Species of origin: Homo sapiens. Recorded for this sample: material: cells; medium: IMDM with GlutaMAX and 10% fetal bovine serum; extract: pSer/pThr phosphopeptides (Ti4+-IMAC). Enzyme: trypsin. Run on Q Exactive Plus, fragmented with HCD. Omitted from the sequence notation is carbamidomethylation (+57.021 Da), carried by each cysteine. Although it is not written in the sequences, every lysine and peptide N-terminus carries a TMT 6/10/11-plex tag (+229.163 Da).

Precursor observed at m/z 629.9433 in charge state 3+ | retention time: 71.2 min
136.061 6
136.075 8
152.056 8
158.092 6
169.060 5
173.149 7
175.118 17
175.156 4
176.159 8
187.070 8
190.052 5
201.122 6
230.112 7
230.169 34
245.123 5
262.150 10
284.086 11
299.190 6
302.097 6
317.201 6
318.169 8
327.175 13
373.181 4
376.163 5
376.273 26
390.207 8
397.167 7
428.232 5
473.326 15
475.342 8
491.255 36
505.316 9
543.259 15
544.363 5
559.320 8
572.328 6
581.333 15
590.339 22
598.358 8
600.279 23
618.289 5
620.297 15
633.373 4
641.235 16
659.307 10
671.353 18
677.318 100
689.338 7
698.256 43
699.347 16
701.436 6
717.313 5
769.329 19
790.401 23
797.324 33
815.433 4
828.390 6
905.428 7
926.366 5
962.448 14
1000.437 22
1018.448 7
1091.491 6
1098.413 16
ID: S[Phospho]EDGVEGDLGETQSR
Match confidence: 99%
Modified residues: phosphorylation on S1; Calculated monoisotopic mass: 1886.8098 Da; Bonds covered: 13 of 14; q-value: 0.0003; Source protein: Neuroblast differentiation-associated protein AHNAK (AHNAK, Q09666); Location: 135-149; Residues the ladder does not order: E2-D3
Marked peaks: 175.118 y1, 262.150 y2, 390.207 y3, 491.255 y4, 620.297 y5, 677.318 y6, 790.401 y7, 905.428 y8, 962.448 y9, 1091.491 y10, 397.167 b1, 641.235 b3, 698.256 b4, 797.324 b5, 926.366 b6, 1098.413 b8, 158.092 y1-NH3, 245.123 y2-NH3, 373.181 y3-NH3, 659.307 y6-H2O, 428.232 b2-H3PO4, 543.259 b3-H3PO4, 600.279 b4-H3PO4, 699.347 b5-H3PO4, 828.390 b6-H3PO4, 1000.437 b8-H3PO4, 769.329 a5, 169.060 int(EG-H2O), 187.070 int(EG), 230.112 int(TQ), 284.086 int(EDG-H2O), 302.097 int(EDG), 230.169 whole tag